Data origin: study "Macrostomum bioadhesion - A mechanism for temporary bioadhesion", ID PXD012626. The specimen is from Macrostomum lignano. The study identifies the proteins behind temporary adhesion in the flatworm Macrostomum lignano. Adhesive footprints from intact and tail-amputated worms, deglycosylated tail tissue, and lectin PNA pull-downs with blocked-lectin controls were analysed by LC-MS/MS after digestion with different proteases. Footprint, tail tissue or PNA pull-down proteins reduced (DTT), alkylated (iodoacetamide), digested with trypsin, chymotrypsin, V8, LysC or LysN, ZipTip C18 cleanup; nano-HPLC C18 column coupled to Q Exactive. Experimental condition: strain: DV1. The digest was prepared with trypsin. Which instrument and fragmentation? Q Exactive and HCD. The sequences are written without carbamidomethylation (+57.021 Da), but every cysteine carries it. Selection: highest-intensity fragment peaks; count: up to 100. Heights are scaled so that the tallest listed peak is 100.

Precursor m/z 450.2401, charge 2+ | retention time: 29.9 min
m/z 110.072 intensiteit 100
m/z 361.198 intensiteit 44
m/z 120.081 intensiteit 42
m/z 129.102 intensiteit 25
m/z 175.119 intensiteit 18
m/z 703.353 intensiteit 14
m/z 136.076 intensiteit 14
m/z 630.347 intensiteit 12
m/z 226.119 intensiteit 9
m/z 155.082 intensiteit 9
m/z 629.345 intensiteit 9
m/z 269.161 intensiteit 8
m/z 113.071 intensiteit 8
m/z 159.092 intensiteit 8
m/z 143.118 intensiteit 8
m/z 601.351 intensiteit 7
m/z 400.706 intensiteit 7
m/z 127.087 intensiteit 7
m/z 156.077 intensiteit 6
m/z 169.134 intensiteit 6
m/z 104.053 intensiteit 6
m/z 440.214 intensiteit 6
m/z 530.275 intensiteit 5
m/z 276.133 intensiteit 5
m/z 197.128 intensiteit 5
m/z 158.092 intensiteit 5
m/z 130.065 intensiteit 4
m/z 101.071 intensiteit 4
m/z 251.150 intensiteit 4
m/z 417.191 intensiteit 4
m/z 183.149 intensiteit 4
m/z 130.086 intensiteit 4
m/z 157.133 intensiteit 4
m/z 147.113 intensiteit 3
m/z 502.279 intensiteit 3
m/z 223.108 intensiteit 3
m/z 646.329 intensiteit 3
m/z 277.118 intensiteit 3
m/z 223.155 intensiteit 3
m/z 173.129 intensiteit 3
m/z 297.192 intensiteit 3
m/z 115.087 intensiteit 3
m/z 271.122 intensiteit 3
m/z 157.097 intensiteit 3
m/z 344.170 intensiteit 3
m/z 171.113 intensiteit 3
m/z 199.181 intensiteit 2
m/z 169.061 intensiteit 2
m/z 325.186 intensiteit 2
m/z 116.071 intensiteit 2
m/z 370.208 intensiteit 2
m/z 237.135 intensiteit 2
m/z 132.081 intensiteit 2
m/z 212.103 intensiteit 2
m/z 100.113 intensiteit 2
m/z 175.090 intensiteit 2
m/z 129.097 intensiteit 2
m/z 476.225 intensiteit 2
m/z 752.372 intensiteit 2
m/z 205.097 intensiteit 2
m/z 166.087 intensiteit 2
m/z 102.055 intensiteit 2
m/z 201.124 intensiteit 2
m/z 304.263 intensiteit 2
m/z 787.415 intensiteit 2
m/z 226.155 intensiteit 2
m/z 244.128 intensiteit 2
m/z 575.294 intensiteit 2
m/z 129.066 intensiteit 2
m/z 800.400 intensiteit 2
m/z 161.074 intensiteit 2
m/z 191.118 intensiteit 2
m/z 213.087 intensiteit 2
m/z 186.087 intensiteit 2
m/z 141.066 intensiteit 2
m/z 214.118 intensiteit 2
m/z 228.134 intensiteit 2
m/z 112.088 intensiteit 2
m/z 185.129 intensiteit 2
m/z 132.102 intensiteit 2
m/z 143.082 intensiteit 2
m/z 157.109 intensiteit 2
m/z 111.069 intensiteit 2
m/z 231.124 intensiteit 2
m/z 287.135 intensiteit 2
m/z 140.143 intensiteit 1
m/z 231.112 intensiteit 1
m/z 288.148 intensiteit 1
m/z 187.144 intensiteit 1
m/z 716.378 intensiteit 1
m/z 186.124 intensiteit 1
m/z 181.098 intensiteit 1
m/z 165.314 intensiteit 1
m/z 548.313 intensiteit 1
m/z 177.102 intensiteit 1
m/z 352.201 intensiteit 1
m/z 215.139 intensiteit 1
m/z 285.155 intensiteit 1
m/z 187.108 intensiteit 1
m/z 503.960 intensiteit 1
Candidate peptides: {"VPGAVDWR": 0.99}
Mods: none
Molecular formula: C41H62N12O11
Monoisotopic mass: 898.4661 Da
Order taken from the database: none
Ions assigned: 175.119 (y1); 361.198 (y2); 476.225 (y3); 575.294 (y4); 288.148 (y4++); 646.329 (y5); 703.353 (y6); 800.400 (y7); 400.706 (y7++); 197.128 (b2); 325.186 (b4); 157.109 (y1-H2O); 158.092 (y1-NH3); 344.170 (y2-NH3); 169.134 (a2); 226.155 (a3); 297.192 (a4); 226.119 (int. PGA); 228.134 (int. GAV); 440.214 (int. PGAVD); 112.088 (immonium R-NH3); 159.092 (immonium W)